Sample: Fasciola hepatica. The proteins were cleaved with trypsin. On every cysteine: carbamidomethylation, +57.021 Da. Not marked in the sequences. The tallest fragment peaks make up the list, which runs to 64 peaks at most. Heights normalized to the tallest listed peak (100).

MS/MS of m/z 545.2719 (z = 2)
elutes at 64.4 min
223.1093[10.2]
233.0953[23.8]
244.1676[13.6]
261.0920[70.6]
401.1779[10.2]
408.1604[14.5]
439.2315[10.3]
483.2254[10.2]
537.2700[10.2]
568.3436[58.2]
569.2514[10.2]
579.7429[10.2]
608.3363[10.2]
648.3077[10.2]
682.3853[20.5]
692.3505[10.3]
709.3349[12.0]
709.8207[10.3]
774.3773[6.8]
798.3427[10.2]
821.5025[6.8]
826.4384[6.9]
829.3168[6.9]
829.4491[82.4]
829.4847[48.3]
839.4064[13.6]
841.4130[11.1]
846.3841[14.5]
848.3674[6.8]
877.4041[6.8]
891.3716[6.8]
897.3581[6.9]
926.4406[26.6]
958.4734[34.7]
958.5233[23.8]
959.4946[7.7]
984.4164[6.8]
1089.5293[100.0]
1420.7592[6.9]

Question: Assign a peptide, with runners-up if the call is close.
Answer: MEFNPNLPK
Confidence: confident

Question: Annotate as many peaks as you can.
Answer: 829.4491: y7 | 261.0920: b2 | 568.3436: y5 | 233.0953: a2 | 682.3853: y6 | 408.1604: b3 | 846.3841: b7 | 244.1676: y2 | 439.2315: internal NPNL

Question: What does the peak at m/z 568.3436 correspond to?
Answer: That peak, m/z 568.3436, is y5: the last 5 residues (PNLPK), charge 1+.